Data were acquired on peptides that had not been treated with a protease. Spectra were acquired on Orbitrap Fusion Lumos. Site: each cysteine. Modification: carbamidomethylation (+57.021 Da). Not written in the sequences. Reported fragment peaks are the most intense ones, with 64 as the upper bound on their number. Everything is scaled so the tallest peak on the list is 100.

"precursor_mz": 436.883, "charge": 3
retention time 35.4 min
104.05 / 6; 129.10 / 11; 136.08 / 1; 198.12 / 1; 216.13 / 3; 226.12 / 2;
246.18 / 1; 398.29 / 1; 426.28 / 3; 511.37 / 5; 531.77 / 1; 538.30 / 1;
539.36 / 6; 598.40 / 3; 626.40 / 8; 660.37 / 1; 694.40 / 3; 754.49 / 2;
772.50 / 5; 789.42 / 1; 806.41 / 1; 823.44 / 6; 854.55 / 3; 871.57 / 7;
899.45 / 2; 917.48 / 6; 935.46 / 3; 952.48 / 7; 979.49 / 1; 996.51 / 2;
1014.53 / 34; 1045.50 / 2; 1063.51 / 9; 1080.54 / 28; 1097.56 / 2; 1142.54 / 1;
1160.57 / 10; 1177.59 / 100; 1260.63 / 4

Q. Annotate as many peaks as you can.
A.
- 538.30: y(4)
- 694.40: y(5) +R
- 823.44: y(6) +E
- 952.48: y(7) +E
- 1080.54: y(8) +Q
- 1177.59: y(9) +P
- 806.41: y(6)-17
- 935.46: y(7)-17
- 1063.51: y(8)-17
- 531.77: y(8)-18^2
- 1160.57: y(9)-17
- 198.12: internal-PQ-28
- 226.12: internal-PQ
- 104.05: M immonium
- 136.08: Y immonium

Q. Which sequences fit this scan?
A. MPQEERLSRY
Estimated probability: 99%

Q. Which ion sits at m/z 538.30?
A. At m/z 538.30 the ion is y(4), which denotes the last 4 residues (LSRY), charge 1+.

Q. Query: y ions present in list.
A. y4, y5, y6, y7, y8 and y9.

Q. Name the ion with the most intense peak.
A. Peak at m/z 1177.59, assigned y(9): the last 9 residues (PQEERLSRY), charge 1+.

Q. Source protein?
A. Spliceosome RNA helicase DDX39B (DDX39B, Q13838, Homo sapiens), residues 321 to 330.